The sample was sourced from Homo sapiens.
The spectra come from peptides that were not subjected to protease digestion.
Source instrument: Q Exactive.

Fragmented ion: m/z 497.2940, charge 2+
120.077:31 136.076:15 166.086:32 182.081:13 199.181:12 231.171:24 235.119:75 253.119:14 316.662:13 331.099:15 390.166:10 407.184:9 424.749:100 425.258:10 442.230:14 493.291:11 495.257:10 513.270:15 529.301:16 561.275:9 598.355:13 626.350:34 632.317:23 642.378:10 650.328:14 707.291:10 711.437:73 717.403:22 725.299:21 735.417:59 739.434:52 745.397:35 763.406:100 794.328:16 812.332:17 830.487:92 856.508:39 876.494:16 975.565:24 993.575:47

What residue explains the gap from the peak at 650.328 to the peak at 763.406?
The interval measures 113.078 and matches leucine or isoleucine (L/I), residue mass 113.084.

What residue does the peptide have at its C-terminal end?
Residue: valine (V).

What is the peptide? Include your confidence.
HPSEKALIV (0.90); HPETGKLLV (0.05)
More than one sequence is compatible with the scan.

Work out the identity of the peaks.
231.171 = y(2), 235.119 = b(2), 316.662 = b(6)-H2O^2+, 442.230 = int(PSEK), 513.270 = int(PSEKA), 561.275 = b(5)-H2O, 626.350 = int(PSEKAL), 632.317 = b(6)-H2O, 650.328 = b(6), 735.417 = a(7), 745.397 = b(7)-H2O, 763.406 = b(7), 856.508 = y(8), 876.494 = b(8), 993.575 = prec

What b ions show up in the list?
b2, b6, b7 and b8.